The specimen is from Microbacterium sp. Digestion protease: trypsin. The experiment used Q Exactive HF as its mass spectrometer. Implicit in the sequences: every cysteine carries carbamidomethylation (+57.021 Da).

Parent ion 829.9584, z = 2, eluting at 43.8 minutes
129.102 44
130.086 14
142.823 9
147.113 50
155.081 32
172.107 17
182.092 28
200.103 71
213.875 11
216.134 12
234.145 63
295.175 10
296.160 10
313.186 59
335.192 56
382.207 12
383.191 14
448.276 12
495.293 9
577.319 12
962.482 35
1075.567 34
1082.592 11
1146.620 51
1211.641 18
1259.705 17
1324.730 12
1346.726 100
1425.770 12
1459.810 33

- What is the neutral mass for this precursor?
  It is 1657.902 Da, since (m/z − 1.00728) × 2 gives that value.

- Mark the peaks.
  147.113: y(1) +K
234.145: y(2) +S
335.192: y(3) +T
448.276: y(4) +I
577.319: y(5) +E
962.482: y(8) +NRD
1075.567: y(9) +I
1146.620: y(10) +A
1259.705: y(11) +L
1346.726: y(12) +S
1459.810: y(13) +I
200.103: b(2) +QA
313.186: b(3) +I
1082.592: b(10)
1211.641: b(11) +E
1324.730: b(12) +I
1425.770: b(13) +T
129.102: y(1)-H2O
130.086: y(1)-NH3
216.134: y(2)-H2O
182.092: b(2)-H2O
295.175: b(3)-H2O
296.160: b(3)-NH3
382.207: b(4)-H2O
383.191: b(4)-NH3
495.293: b(5)-H2O
172.107: a(2)

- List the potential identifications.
  QAISLAINRDEITSK
Confidence: 99%
Other contenders: n/a

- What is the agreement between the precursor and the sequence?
  A theoretical m/z of 829.9572 puts the error at +1.4 ppm.

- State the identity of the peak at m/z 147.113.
  m/z 147.113, ion y(1), the last residue (K), charge 1+.

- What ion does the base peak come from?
  The peak at m/z 1346.726 is assigned to y(12), which represents the last 12 residues (SLAINRDEITSK), charge 1+.